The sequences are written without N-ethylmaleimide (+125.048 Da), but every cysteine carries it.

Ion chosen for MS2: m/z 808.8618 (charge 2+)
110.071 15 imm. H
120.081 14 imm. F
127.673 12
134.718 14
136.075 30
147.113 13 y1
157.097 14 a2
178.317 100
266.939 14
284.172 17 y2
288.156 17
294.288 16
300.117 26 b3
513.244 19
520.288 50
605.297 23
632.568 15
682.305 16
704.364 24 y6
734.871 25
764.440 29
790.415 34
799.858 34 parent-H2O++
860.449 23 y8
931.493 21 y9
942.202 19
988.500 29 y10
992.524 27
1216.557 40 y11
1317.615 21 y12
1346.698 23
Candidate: PSDTCGAGVFMAAHK - very strong, 99%
Modifications: only the fixed ones | Formula: C69H105N19O22S2 | Precursor mass error: -2.0 ppm | Explained intensity: 38% | Backbone bonds with an ion: 8 of 14 | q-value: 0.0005 | Cleavage: one end was not made by the enzyme | Order not fixed by the main ion series: P1-D3, G8-V9, F10-A13

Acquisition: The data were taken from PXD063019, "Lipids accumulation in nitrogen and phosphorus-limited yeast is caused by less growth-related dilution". Species listed for the study: Yarrowia lipolytica and Rhodotorula toruloides. Recorded for this sample: strain: IFO0880; material: cells; method: label-free data-dependent acquisition, Orbitrap Fusion Lumos. The sample was digested using trypsin. The experiment used HCD for fragmentation.